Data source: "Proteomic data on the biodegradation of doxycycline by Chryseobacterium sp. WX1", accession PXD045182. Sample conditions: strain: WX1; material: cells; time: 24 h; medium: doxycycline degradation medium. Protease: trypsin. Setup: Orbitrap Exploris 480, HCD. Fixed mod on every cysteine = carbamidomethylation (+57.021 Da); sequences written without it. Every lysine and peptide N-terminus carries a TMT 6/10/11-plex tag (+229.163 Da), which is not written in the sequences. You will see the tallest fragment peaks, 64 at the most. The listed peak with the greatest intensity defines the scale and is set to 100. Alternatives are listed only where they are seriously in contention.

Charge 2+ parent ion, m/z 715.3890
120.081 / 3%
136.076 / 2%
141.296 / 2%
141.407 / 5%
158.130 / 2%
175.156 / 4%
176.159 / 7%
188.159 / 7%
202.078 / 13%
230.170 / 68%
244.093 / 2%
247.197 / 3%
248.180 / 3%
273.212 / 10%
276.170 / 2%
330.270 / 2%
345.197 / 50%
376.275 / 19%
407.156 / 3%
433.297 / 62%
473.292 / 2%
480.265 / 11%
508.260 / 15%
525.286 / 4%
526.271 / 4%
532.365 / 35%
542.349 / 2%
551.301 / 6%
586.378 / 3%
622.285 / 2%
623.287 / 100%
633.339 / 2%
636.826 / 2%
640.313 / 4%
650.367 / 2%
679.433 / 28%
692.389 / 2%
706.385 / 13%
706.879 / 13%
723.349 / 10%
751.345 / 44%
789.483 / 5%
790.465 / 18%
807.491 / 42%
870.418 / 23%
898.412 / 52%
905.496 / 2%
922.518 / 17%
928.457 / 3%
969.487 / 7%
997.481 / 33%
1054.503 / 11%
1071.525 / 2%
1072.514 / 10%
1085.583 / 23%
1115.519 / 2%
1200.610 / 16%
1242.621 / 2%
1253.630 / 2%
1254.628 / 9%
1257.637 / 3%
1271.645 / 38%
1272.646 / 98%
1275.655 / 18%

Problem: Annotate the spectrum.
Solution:
ion	m/z
F immonium	120.081
Y immonium	136.076
cleaved tag	230.170
int. DQ	244.093
b1	345.197
y1	376.275
int. YDQ	407.156
y2	433.297
a2	480.265
b2	508.260
y3	532.365
b3	623.287
y4	679.433
prec-H2O²⁺	706.385
prec-NH3²⁺	706.879
a4	723.349
b4	751.345
y5-NH3	790.465
y5	807.491
a5	870.418
b5	898.412
y6-NH3	905.496
y6	922.518
a6	969.487
b6	997.481
b7	1054.503
y7	1085.583

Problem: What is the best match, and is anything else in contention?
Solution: DYDQFVGK
Posterior probability: 0.99

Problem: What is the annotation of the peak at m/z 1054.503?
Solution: For m/z 1054.503, the assignment is b7: the first 7 residues (DYDQFVG), charge 1+.